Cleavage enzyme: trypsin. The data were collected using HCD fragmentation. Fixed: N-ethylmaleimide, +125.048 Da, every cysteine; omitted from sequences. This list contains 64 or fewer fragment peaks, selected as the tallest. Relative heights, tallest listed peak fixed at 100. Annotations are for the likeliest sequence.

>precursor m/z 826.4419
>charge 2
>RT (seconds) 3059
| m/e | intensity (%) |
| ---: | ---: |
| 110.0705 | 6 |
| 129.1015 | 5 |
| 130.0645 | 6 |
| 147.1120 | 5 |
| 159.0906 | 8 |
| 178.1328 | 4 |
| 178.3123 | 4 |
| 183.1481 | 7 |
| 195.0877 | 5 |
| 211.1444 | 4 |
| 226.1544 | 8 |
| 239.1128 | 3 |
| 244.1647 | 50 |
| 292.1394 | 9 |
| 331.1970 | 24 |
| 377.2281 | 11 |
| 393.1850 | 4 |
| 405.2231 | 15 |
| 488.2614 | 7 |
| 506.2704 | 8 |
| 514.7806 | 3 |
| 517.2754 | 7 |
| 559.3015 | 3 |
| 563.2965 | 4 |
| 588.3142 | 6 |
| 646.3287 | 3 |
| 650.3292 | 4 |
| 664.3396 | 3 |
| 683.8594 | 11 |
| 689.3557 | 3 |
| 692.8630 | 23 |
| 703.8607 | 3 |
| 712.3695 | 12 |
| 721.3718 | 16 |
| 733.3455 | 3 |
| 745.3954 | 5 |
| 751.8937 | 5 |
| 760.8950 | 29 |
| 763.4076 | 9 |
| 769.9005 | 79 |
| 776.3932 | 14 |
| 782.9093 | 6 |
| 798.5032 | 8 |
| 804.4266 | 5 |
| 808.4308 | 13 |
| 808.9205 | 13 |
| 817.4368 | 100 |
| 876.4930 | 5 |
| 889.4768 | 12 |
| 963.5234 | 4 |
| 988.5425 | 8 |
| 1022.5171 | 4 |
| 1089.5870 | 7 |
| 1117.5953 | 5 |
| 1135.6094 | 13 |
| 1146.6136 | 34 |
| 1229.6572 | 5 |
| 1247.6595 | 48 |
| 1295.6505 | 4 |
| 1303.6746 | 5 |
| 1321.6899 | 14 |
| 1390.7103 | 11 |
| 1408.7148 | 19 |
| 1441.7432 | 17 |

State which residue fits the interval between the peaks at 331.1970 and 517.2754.
Measured gap 186.0784 versus residue mass 186.0793: a match to tryptophan (W).

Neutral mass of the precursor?
By the relation M = (m/z − 1.00728) × 2, M is 1650.869 Da.

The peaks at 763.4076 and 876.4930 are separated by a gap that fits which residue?
The interval measures 113.0854 and matches leucine or isoleucine (L/I), residue mass 113.0841.

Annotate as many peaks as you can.
mz,ion
147.1120,y1
244.1647,y2
331.1970,y3
517.2754,y4
588.3142,y5
689.3557,y6
776.3932,y7
889.4768,y8
988.5425,y9
1089.5870,y10
1146.6136,y11
1247.6595,y12
692.8630,y13^2
1441.7432,y14
721.3718,y14^2
769.9005,y15^2
211.1444,b2
405.2231,b4
506.2704,b5
563.2965,b6
664.3396,b7
763.4076,b8
876.4930,b9
963.5234,b10
1135.6094,b12
1321.6899,b13
1408.7148,b14
129.1015,y1-H2O
226.1544,y2-H2O
1229.6572,y12-H2O
683.8594,y13-H2O^2
712.3695,y14-H2O^2
760.8950,y15-H2O^2
488.2614,b5-H2O
646.3287,b7-H2O
745.3954,b8-H2O
1117.5953,b12-H2O
559.3015,b12-H2O^2
1303.6746,b13-H2O
1390.7103,b14-H2O
183.1481,a2
377.2281,a4
817.4368,precursor-H2O^2
195.0877,int. GH
239.1128,int. HT
292.1394,int. PGH
393.1850,int. PGHT
110.0705,immonium H
159.0906,immonium W

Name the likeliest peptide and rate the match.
{"LPGHTGTVISTAWSPK": "confident"}

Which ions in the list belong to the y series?
y1, y2, y3, y4, y5, y6, y7, y8, y9, y10, y11, y12, y13, y14 and y15.